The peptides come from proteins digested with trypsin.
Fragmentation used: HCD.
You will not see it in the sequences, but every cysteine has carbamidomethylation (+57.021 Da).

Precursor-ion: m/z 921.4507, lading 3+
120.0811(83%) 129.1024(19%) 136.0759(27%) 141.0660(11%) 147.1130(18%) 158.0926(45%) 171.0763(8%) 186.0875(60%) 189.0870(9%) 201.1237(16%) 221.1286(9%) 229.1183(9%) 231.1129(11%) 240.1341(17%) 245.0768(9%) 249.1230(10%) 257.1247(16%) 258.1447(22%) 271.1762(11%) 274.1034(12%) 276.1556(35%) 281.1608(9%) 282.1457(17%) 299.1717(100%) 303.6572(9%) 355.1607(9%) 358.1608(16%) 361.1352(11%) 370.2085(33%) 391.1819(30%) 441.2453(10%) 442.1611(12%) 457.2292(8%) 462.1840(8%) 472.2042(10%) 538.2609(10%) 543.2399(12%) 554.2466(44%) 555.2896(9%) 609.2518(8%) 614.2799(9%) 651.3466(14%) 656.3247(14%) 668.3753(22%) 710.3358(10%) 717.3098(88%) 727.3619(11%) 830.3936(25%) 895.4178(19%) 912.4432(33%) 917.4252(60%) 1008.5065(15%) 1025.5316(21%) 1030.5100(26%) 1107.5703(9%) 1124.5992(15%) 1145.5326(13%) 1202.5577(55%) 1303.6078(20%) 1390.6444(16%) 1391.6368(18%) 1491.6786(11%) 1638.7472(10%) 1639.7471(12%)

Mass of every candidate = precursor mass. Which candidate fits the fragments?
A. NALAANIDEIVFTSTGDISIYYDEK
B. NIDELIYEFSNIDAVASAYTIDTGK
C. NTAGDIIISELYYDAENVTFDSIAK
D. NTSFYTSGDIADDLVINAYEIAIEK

Answer: A

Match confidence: confident, 99%
Assignments:
120.0811: F immonium
129.1024: y1-H2O
136.0759: Y immonium
147.1130: y1
158.0926: a2
171.0763: int(TS-H2O)
186.0875: b2
189.0870: int(TS)
201.1237: int(IS)
221.1286: int(FT-CO)
229.1183: int(ID)
231.1129: int(FT-H2O)
245.0768: int(DE)
249.1230: int(FT)
257.1247: int(AAN)
258.1447: y2-H2O
271.1762: a3
274.1034: int(TGD)
276.1556: y2
281.1608: b3-H2O
282.1457: b3-NH3
299.1717: b3
358.1608: int(IDE)
361.1352: int(STGD)
370.2085: b4
391.1819: y3
441.2453: b5
442.1611: int(YYD)
457.2292: int(DEIV)
472.2042: int(NIDE)
538.2609: b6-NH3
554.2466: y4
555.2896: b6
651.3466: b7-NH3
668.3753: b7
717.3098: y5
830.3936: y6
895.4178: b9-NH3
912.4432: b9
917.4252: y7
1008.5065: b10-NH3
1025.5316: b10
1030.5100: y8
1107.5703: b11-NH3
1124.5992: b11
1145.5326: y9
1202.5577: y10
1303.6078: y11
1390.6444: y12
1391.6368: y12 13C
1491.6786: y13
1638.7472: y14
1639.7471: y14 13C